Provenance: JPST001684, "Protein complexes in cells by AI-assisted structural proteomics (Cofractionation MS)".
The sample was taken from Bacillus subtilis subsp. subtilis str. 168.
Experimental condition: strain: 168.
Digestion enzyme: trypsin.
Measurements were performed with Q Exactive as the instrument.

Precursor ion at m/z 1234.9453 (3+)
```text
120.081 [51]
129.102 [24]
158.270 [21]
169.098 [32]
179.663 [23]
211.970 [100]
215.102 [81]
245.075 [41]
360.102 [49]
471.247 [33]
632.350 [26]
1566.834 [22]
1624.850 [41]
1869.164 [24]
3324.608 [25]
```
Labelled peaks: 120.081 F immonium | 129.102 y1-H2O | 215.102 b2 | 360.102 internal DED | 471.247 internal LEEV | 632.350 y5 | 1566.834 y13
Sequence: VDEDFFEELEEVLISADVGFTTVMELIDELKK, probability 60%